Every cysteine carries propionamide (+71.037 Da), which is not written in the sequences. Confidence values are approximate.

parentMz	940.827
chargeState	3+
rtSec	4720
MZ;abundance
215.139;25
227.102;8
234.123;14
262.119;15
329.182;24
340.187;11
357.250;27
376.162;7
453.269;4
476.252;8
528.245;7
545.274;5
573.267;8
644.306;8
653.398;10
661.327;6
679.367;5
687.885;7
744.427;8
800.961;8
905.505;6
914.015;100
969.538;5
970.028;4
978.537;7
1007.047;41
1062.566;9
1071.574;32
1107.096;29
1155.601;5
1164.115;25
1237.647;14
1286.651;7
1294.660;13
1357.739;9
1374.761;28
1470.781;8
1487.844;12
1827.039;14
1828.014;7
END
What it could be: {"IPPQ(deam)ELEGLIQAIHSDDNKVQAYLK": "50%"}
Peaks accounted for:
476.252  QAYL internal
679.367  b6
969.538  y17-H2O^2
970.028  y17-NH3^2
978.537  y17^2
1007.047  y18^2
1062.566  y19-H2O^2
1071.574  y19^2
1155.601  b21-NH3^2
1164.115  b21^2

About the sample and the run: The sample was taken from Bos taurus. enzyme=trypsin. Instrument used: Q Exactive HF.